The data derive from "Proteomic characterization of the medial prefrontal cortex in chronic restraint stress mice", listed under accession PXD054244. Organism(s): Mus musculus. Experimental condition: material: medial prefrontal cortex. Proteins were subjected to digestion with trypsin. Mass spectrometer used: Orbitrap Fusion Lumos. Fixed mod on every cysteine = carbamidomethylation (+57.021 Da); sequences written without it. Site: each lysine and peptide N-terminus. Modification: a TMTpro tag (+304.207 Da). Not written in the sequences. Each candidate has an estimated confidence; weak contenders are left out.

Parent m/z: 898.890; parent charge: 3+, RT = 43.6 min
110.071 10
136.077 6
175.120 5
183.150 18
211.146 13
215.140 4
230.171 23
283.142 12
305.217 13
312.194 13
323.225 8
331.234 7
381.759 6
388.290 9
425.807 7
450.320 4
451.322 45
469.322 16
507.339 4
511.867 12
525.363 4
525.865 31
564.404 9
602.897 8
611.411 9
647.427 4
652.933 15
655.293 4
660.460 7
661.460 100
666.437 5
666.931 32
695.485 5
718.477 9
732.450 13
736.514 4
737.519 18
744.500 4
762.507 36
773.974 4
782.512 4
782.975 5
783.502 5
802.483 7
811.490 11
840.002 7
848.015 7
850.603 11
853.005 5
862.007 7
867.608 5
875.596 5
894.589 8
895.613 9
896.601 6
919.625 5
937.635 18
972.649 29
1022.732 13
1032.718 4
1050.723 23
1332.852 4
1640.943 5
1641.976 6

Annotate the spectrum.
y1 451.32 | y2 564.40 | y3 661.46 | y3(2+) 331.23 | y4 762.51 | y4(2+) 381.76 | y5 875.60 | y6 972.65 | b1 737.52 | b2 850.60 | b2(2+) 425.81 | b3 937.64 | b3(2+) 469.32 | b4 1050.72 | b4(2+) 525.87 | b6(2+) 602.90 | b7 1332.85 | b7(2+) 666.93 | b8(2+) 732.45 | b9(2+) 782.98 | b10(2+) 811.49 | b11(2+) 862.01 | y4-18 744.50 | b3-18 919.63 | b4-18 1032.72 | b9-18(2+) 773.97 | b10-18(2+) 802.48 | b11-18(2+) 853.01 | a4 1022.73 | int(LP-28) 183.15 | int(LP) 211.15 | int(IT) 215.14 | int(PGQ) 283.14 | int(TPI) 312.19 | cleaved tag 305.22

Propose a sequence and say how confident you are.
KISLPGQMTGTPITPLK - 0.99

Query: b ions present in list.
b1, b2, b3, b4, b6, b7, b8, b9, b10 and b11.

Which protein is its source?
Golgi reassembly-stacking protein 2 (Gorasp2, Q99JX3), residues 212 to 228.

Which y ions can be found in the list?
y1, y2, y3, y4, y5 and y6.

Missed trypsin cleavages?
The peptide has 1, after K1.